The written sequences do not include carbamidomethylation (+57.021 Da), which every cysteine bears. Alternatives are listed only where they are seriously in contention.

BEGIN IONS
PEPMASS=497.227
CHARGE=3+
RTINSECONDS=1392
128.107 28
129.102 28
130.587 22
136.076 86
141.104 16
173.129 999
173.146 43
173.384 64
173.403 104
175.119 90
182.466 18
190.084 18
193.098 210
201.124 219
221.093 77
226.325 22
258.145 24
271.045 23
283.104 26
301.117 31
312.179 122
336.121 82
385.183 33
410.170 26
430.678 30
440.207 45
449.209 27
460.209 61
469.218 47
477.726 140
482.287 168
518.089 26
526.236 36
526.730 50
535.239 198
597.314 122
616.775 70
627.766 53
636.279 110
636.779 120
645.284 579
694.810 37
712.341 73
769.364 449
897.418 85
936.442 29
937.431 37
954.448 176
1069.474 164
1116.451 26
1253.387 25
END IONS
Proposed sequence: TVGYDGQGDDGIHR
Match confidence: 99%
Calculated mass: 1488.6593 Da | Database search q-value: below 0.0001 | Source protein: Riboflavin synthase (ribE, A0A0D8FTR9) | Species: Ferrimicrobium acidiphilum | Observed mass: 1488.659 Da
What each peak is:
ion	m/z
imm. Y	136.076
a(2)	173.129
y(1)	175.119
int GY-CO	193.098
b(2)	201.124
int GY	221.093
b(3)	258.145
int DGQ	301.117
y(2)	312.179
int GYD	336.121
y(7)^2	385.183
y(8)-H2O^2	440.207
y(8)^2	449.209
y(9)-NH3^2	469.218
y(9)^2	477.726
y(4)	482.287
y(10)-H2O^2	526.236
y(10)-NH3^2	526.730
y(10)^2	535.239
y(5)	597.314
y(11)^2	616.775
y(12)-H2O^2	636.279
y(12)-NH3^2	636.779
y(12)^2	645.284
y(13)^2	694.810
y(6)	712.341
y(7)	769.364
y(8)	897.418
y(9)-H2O	936.442
y(9)-NH3	937.431
y(9)	954.448
y(10)	1069.474

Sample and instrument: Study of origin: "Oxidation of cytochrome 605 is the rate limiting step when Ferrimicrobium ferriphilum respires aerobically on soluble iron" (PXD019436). The sample material stems from Ferrimicrobium acidiphilum DSM 19497. Sample details: run type: fraction series; strain: DSM 19497; material: cells; fraction: basic reverse phase fraction 02. Digest: trypsin. MS instrument: Orbitrap Fusion | fragmentation: HCD.